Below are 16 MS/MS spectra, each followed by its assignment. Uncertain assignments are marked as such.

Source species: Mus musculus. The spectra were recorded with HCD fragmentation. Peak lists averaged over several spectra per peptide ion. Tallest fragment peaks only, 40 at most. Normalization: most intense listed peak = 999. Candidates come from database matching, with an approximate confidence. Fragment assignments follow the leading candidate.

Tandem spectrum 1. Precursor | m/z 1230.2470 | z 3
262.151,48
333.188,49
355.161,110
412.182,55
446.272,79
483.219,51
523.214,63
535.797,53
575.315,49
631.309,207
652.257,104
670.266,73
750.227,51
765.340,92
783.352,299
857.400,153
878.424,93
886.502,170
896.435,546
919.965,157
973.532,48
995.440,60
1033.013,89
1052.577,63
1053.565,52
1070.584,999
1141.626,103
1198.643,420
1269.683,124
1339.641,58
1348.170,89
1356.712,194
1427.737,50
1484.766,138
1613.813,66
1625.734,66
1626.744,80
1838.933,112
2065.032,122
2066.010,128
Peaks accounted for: {"y2 +SR": 262.151, "y3 +A": 333.188, "y4 +L": 446.272, "y5 +E": 575.315, "y8 +PTL": 886.502, "y9 +S": 973.532, "y10 +P": 1070.584, "y10++": 535.797, "y11 +A": 1141.626, "y12 +G": 1198.643, "y13 +A": 1269.683, "y14 +S": 1356.712, "y15 +A": 1427.737, "y16 +G": 1484.766, "y17 +E": 1613.813, "y19 +PQ": 1838.933, "y19++": 919.965, "y21 +PE": 2065.032, "y21++": 1033.013, "y27++": 1348.170, "y10-H2O": 1052.577, "y10-NH3": 1053.565, "b7-H3PO4": 670.266, "b8-H3PO4": 783.352, "b9-H3PO4": 896.435, "EPQ internal": 355.161, "PQEG internal": 412.182, "PQEGA internal": 483.219, "PLGYAE internal": 631.309, "y21 13C": 2066.010}
Candidate: EGS[Phospho]LGDELLPLGYAEPEPQEGASAGAPSPTLELASR (98%)

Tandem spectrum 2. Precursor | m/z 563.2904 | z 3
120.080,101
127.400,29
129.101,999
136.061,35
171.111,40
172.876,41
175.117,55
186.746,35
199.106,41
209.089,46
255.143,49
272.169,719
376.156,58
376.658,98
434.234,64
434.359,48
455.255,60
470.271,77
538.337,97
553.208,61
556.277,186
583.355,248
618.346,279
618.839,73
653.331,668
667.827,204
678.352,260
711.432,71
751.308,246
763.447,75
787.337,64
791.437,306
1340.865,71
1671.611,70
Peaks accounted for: {"y1 +R": 175.117, "y2 +P": 272.169, "y5 +GGS[Phospho]": 553.208, "y7 +PT": 751.308, "y7++": 376.156, "y2-NH3": 255.143, "y6-H3PO4": 556.277, "y7-H3PO4": 653.331, "y12-H3PO4++": 618.346, "b2-H2O": 209.089, "b4-H2O": 434.234, "b6-H2O": 678.352, "b7-H2O": 791.437, "a2": 199.106, "PPFL internal": 455.255, "KPPF internal": 470.271, "PPFLK internal": 583.355, "imm(F)": 120.080, "y12-H3PO4++ 13C": 618.839}
Candidate: EPKPPFLKPTGGS[Phospho]PR (90%)

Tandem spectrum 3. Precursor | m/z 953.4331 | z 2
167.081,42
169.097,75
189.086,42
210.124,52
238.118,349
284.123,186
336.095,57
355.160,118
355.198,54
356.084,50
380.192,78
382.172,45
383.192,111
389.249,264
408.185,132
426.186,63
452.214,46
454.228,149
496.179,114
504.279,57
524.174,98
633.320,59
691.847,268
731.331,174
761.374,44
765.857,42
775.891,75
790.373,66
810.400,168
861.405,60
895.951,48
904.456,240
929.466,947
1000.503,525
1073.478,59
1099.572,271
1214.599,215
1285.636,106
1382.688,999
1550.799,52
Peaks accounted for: {"y3 +LRT": 389.249, "y4 +D": 504.279, "y5 +E": 633.320, "y6 +Q": 761.374, "y8 +PA": 929.466, "y9 +A": 1000.503, "y10 +V": 1099.572, "y11 +D": 1214.599, "y12 +A": 1285.636, "y13 +P": 1382.688, "y13++": 691.847, "y15++ +PA": 775.891, "b2 +ST": 189.086, "b3 +S[Phospho]": 356.084, "b5 +PA": 524.174, "y16-H3PO4++": 810.400, "b4-H3PO4": 355.160, "a5": 496.179, "PA internal": 169.097, "PAD internal": 284.123, "S[Phospho]PA internal": 336.095, "PADV internal": 383.192, "PAPAD internal": 452.214, "PADVA internal": 454.228}
Candidate: STS[Phospho]PAPADVAPAQEDLRT (98%)

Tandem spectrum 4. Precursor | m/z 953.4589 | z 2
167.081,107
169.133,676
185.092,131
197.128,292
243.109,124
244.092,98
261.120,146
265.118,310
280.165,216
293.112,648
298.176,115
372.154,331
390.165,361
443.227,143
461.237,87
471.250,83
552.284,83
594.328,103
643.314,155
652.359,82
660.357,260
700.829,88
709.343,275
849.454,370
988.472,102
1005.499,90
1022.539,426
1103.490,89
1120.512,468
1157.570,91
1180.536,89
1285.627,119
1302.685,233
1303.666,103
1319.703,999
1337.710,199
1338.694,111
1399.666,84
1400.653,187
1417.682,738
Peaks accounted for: {"y2 +QN": 261.120, "y4 +PL": 471.250, "y9": 1120.512, "y12 +PSL": 1417.682, "y12++": 709.343, "b2 +EY": 293.112, "b3 +P": 390.165, "y2-H2O": 243.109, "y2-NH3": 244.092, "y9-H3PO4": 1022.539, "y9-NH3": 1103.490, "y12-H3PO4": 1319.703, "y12-H2O": 1399.666, "y12-NH3": 1400.653, "y12-H3PO4++": 660.357, "y12-NH3++": 700.829, "b3-H2O": 372.154, "a2": 265.118, "PS-H2O internal": 167.081, "PV-CO internal": 169.133, "PS internal": 185.092, "PV internal": 197.128, "PSL-H2O internal": 280.165, "PSL internal": 298.176}
Candidate: EYPVPSLPTRQS[Phospho]PLQN (85%)

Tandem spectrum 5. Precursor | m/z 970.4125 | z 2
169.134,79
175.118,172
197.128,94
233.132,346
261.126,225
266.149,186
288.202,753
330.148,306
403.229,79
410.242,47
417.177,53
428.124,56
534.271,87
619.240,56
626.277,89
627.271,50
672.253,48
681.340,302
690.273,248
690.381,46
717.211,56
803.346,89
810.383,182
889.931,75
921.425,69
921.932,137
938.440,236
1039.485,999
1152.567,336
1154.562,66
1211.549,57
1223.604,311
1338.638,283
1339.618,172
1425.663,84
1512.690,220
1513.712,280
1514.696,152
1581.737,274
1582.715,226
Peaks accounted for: {"y1 +R": 175.118, "y2 +L": 288.202, "y3 +D": 403.229, "y4 +M": 534.271, "y5 +F": 681.340, "y6 +E": 810.383, "y7 +Q": 938.440, "y8 +T": 1039.485, "y9 +I": 1152.567, "y10 +A": 1223.604, "y11 +D": 1338.638, "y12 +S": 1425.663, "y13 +S": 1512.690, "b2 +M[Oxidation]I": 261.126, "b3 +S[Phospho]": 428.124, "b6 +SSD": 717.211, "b2-CH4SO": 197.128, "b3-H3PO4": 330.148, "b4-H3PO4": 417.177, "b6-H3PO4": 619.240, "b7-H3PO4": 690.273, "a2": 233.132, "precursor-H3PO4++": 921.425, "precursor-H3PO4++ 13C": 921.932, "y13 13C": 1513.712, "y13 13C2": 1514.696}
Candidate: M[Oxidation]IS[Phospho]SSDAITQEFMDLR (98%)

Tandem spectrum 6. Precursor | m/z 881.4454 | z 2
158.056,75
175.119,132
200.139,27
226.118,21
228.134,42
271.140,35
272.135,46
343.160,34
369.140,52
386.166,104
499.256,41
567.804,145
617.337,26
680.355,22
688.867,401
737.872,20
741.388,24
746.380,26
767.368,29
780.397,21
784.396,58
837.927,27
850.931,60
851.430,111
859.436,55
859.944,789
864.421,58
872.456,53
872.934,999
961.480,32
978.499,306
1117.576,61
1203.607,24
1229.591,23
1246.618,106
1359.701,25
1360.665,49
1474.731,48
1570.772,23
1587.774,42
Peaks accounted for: {"y1 +R": 175.119, "b11": 1587.774, "b11-NH3": 1570.772, "precursor-H2O++": 872.456, "precursor-NH3++": 872.934}
Candidate: RFLVEKQY[Phospho]KEWR (60%) or SNSRNNRVM[Oxidation]VEGVGAR (15%)
More than one peptide fits the precursor and some of the fragments.

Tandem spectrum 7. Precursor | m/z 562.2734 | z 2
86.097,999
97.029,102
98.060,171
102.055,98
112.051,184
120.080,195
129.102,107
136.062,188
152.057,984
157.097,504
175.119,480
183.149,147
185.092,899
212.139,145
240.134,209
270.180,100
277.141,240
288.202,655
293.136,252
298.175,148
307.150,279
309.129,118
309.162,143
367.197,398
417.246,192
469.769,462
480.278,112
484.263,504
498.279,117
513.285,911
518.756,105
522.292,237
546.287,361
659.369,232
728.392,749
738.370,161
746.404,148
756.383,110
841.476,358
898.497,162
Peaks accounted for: {"y1 +R": 175.119, "y2 +L": 288.202, "y3 +E": 417.246, "y4 +E": 546.287, "y5 +L": 659.369, "b2 +PS": 185.092, "b3 +L": 298.175, "y6-H3PO4": 728.392, "y7-H3PO4": 841.476, "b4-H3PO4": 367.197, "b5-H3PO4": 480.278, "b7-H3PO4": 738.370, "a2": 157.097, "a3": 270.180, "precursor-H3PO4++": 513.285, "imm(L/I)": 86.097, "imm(E)": 102.055}
Candidate: PSLS[Phospho]LEELR (98%)

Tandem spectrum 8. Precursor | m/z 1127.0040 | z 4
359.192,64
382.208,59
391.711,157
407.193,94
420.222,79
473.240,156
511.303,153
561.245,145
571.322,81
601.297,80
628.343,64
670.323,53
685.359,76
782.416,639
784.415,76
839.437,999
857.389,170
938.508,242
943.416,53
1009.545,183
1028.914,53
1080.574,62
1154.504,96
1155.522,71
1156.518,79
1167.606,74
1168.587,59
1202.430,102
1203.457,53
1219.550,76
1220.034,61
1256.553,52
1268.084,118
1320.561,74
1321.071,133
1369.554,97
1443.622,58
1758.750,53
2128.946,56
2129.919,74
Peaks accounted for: {"y5": 571.322, "y6 +G": 628.343, "y7 +G": 685.359, "y8 +P": 782.416, "y8++": 391.711, "y9 +G": 839.437, "y9++": 420.222, "y10 +V": 938.508, "y11 +A": 1009.545, "y12 +A": 1080.574, "y13 +S": 1167.606, "b4": 511.303, "b17++": 943.416, "b25++": 1369.554, "b25-H3PO4++": 1320.561, "PFLD internal": 473.240, "PFLDQ internal": 601.297, "b25-H3PO4++ 13C": 1321.071}
Candidate: KWPVPTDTGGEEDTEDQGLT[Phospho]GDEAEPFLDQSAAVGPGGPTTPR (55%) or KWPVPTDTGGEEDT[Phospho]EDQGLTGDEAEPFLDQSAAVGPGGPTTPR (20%)
Same sequence; the site is what is uncertain.

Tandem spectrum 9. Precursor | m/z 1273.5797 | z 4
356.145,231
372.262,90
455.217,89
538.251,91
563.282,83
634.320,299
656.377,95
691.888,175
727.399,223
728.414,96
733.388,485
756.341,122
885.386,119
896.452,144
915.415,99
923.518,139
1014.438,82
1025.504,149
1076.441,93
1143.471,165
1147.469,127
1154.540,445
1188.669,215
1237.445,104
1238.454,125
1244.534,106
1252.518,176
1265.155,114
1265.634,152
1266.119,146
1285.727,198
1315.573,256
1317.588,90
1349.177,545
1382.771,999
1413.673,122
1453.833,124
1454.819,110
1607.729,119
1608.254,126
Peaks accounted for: {"y3 +PKK": 372.262, "y6 +PEE": 727.399, "y8 +PV": 923.518, "y11 +PPA": 1188.669, "y12 +P": 1285.727, "y13 +P": 1382.771, "y13++": 691.888, "y25++": 1349.177, "y26++ +E": 1413.673, "b11": 1252.518, "b7-H3PO4": 634.320, "b8-H3PO4": 733.388, "b9-H3PO4": 896.452, "b10-H3PO4": 1025.504, "b11-H3PO4": 1154.540, "EEP internal": 356.145, "PEEV internal": 455.217, "y6 13C": 728.414}
Candidate: VAS[Phospho]PPAEVYEEPEEVTAEEEEPAPAVEEEEYEAPPPPAPVPEEPKK (90%)

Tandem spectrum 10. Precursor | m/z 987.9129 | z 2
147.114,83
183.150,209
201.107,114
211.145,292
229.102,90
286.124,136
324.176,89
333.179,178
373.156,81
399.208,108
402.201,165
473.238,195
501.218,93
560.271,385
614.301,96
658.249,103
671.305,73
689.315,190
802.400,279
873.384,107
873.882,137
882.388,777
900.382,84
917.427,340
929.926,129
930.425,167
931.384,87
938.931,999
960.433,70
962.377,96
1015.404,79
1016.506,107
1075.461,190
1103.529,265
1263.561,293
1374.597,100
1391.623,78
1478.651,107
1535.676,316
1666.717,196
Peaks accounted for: {"y1 +K": 147.114, "y3 +GE": 333.179, "y6 +SAS[Phospho]": 658.249, "y8 +LE": 900.382, "y9 +D": 1015.404, "y17++": 931.384, "b2 +LP": 211.145, "b4 +MG": 399.208, "b6 +SQ": 614.301, "b9 +C[Carbamidomethyl]SV": 960.433, "b10 +D": 1075.461, "y4-H3PO4": 402.201, "y5-H3PO4": 473.238, "y6-H3PO4": 560.271, "y7-H3PO4": 689.315, "y8-H3PO4": 802.400, "y9-H3PO4": 917.427, "y11-H3PO4": 1103.529, "y12-H3PO4": 1263.561, "y13-H3PO4": 1391.623, "y14-H3PO4": 1478.651, "y15-H3PO4": 1535.676, "y16-H3PO4": 1666.717, "b3-H2O": 324.176, "a2": 183.150, "precursor-H3PO4++": 938.931, "PM-CO internal": 201.107, "PM internal": 229.102, "PMG internal": 286.124, "PMGS internal": 373.156, "PMGSQ internal": 501.218}
Candidate: LPMGSQC[Carbamidomethyl]SVDLESAS[Phospho]GEK (98%)

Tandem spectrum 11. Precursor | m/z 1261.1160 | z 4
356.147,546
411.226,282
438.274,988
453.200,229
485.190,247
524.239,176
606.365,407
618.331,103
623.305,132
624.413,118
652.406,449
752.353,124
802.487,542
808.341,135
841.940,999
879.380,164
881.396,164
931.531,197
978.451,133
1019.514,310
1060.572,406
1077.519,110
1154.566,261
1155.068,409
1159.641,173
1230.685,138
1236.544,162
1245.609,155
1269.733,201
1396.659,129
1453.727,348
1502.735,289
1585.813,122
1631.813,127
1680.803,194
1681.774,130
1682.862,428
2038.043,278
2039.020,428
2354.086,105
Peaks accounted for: {"y4": 438.274, "y6 +PA": 606.365, "y8 +PV": 802.487, "y9 +E": 931.531, "y10 +E": 1060.572, "y11 +V": 1159.641, "y12 +A": 1230.685, "y15 +PEE": 1585.813, "y16 +P": 1682.862, "y16++": 841.940, "y19++ +PEE": 1019.514, "b6": 652.406, "b20++": 1154.566, "b24++": 1396.659, "b26++ +IV": 1502.735, "b28+++ +PE": 1077.519, "b12-H3PO4": 1269.733, "a6": 624.413, "EEP internal": 356.147, "IPEA internal": 411.226, "PEEP internal": 453.200, "EEPE internal": 485.190, "PPEEA internal": 524.239, "PPEEAV internal": 623.305, "b20++ 13C": 1155.068}
Candidate: KIPEAIPPKPES[Phospho]PPPEVYEEPEEEIVPEEPPEEAVEEPVPAPPPK (60%) or KIPEAIPPKPESPPPEVY[Phospho]EEPEEEIVPEEPPEEAVEEPVPAPPPK (30%)
Same sequence; the site is what is uncertain.

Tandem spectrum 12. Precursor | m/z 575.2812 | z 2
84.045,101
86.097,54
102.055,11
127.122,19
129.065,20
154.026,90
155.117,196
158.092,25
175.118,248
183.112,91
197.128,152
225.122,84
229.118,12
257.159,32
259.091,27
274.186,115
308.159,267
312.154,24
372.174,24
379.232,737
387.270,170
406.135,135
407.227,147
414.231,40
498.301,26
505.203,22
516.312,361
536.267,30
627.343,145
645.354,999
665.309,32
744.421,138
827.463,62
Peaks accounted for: {"y1 +R": 175.118, "y2 +V": 274.186, "y3 +L": 387.270, "y4 +E": 516.312, "y5 +E": 645.354, "y6 +V": 744.421, "b2 +Q[Gln->pyro-Glu]I": 225.122, "b3 +T[Phospho]": 406.135, "b4 +V": 505.203, "y1-NH3": 158.092, "y2-NH3": 257.159, "y4-H2O": 498.301, "y5-H2O": 627.343, "y7-H3PO4": 827.463, "y7-H3PO4++": 414.231, "b3-H3PO4": 308.159, "b4-H3PO4": 407.227, "b5-H3PO4": 536.267, "b6-H3PO4": 665.309, "a1": 84.045, "a2": 197.128, "VE internal": 229.118, "EE internal": 259.091, "EEL internal": 372.174, "imm(L/I)": 86.097, "imm(E)": 102.055}
Candidate: Q[Gln->pyro-Glu]IT[Phospho]VEELVR (99%)

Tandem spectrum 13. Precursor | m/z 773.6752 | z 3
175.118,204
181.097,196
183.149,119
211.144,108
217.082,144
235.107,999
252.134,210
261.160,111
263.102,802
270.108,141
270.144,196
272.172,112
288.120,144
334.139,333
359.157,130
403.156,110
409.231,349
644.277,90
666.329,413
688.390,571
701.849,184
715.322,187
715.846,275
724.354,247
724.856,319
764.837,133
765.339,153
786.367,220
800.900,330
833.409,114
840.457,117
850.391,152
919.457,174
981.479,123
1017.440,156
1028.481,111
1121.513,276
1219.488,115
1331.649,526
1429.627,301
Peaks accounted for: {"y1 +R": 175.118, "y3 +PH": 409.231, "y6 +PLS[Phospho]": 786.367, "y8 +AC[Carbamidomethyl]": 1017.440, "y10 +SD": 1219.488, "y12 +PL": 1429.627, "y12++": 715.322, "b2 +DF": 263.102, "b3 +A": 334.139, "y6-H3PO4": 688.390, "y8-H3PO4": 919.457, "y10-H3PO4": 1121.513, "y12-H3PO4": 1331.649, "y12-H3PO4++": 666.329, "y13-H3PO4++": 701.849, "y15-H3PO4++": 800.900, "b4-H2O": 403.156, "a2": 235.107, "PL-CO internal": 183.149, "PL internal": 211.144, "SE internal": 217.082, "APT-H2O internal": 252.134, "ASE-H2O internal": 270.108, "APT internal": 270.144, "ASE internal": 288.120, "ASEA internal": 359.157, "PLSDAC[Carbamidomethyl] internal": 644.277}
Candidate: DFASEAPTAPLSDAC[Carbamidomethyl]PLS[Phospho]PHR (99%)

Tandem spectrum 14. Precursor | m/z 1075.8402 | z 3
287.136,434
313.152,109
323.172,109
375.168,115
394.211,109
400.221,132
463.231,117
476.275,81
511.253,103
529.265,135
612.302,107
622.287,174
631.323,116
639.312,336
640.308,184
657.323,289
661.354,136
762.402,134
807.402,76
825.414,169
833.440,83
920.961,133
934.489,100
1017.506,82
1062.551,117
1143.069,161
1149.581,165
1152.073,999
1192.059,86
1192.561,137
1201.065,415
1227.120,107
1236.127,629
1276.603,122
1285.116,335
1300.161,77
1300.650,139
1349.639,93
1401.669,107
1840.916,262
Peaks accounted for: {"y4": 476.275, "y7 +GGA": 661.354, "y8 +T": 762.402, "y9 +A": 833.440, "y10 +T": 934.489, "y12 +GA": 1062.551, "y13 +S": 1149.581, "y15 +DH": 1401.669, "y19": 1840.916, "y19++": 920.961, "y25++": 1201.065, "y27++ +PA": 1285.116, "b3 +ASQ": 287.136, "b4 +L": 400.221, "b5 +E": 529.265, "b7 +GA": 657.323, "b9 +PA": 825.414, "y25-H3PO4++": 1152.073, "y25-H2O++": 1192.059, "y27-H3PO4++": 1236.127, "y27-NH3++": 1276.603, "b5-H2O": 511.253, "b7-H2O": 639.312, "b9-H2O": 807.402, "PAPG internal": 323.172, "PGPAA internal": 394.211, "b7-H2O 13C": 640.308, "y25-H2O++ 13C": 1192.561}
Candidate: ASQLEGAPAPGPAAS[Phospho]PQTLDHSGATATGGASELK (90%)

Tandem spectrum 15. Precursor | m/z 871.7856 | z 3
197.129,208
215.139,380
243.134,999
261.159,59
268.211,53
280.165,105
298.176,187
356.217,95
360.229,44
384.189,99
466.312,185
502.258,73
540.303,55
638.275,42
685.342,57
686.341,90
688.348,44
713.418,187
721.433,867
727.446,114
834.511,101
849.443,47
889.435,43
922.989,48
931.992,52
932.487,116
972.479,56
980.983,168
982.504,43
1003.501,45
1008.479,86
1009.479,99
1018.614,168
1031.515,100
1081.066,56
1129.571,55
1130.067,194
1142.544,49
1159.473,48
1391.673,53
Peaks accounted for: {"y7": 713.418, "y19++": 980.983, "y20++ +T": 1031.515, "y22++ +PV": 1129.571, "b2 +IE": 243.134, "b3 +I": 356.217, "y11-H3PO4++": 540.303, "y19-H3PO4++": 931.992, "y19-NH3++": 972.479, "y20-H3PO4++": 982.504, "a2": 215.139, "PV internal": 197.129, "PVT-H2O internal": 280.165, "PVT internal": 298.176}
Candidate: IEIPVTPTSQSVPSS[Phospho]PSIPGTPTLK (50%) or IEIPVTPTSQSVPSSPS[Phospho]IPGTPTLK (20%) or IEIPVTPTSQSVPS[Phospho]SPSIPGTPTLK (10%) or IEIPVTPTSQS[Phospho]VPSSPSIPGTPTLK (5%)
Same sequence; the site is what is uncertain.

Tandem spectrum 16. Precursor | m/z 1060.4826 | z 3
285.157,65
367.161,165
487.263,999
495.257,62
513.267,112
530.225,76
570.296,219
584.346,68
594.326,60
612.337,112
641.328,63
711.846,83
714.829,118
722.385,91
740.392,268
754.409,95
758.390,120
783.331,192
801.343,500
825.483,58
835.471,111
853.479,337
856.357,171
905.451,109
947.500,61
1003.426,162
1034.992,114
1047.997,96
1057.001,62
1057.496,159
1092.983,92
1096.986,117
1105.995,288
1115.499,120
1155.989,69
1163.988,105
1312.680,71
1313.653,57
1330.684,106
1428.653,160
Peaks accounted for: {"y5": 487.263, "y8 +STT[Phospho]": 856.357, "y9 +F": 1003.426, "y14": 1428.653, "y14++": 714.829, "y22++": 1163.988, "b6": 513.267, "b7 +V": 612.337, "b8 +Q": 740.392, "b9 +L": 853.479, "y6-H3PO4": 570.296, "y9-H3PO4": 905.451, "y14-H3PO4": 1330.684, "b6-H2O": 495.257, "b7-H2O": 594.326, "b8-H2O": 722.385, "b9-H2O": 835.471, "a7": 584.346, "a9": 825.483, "GVQ internal": 285.157, "PPGD internal": 367.161, "PPGDY internal": 530.225}
Candidate: VALGDGVQLPPGDYSTT[Phospho]PGGTLFSTT[Phospho]PGGTR (35%) or VALGDGVQLPPGDYS[Phospho]TTPGGTLFSTT[Phospho]PGGTR (30%) or VALGDGVQLPPGDYST[Phospho]TPGGTLFSTT[Phospho]PGGTR (10%) or VALGDGVQLPPGDY[Phospho]STTPGGTLFSTT[Phospho]PGGTR (5%)
Same sequence; the site is what is uncertain.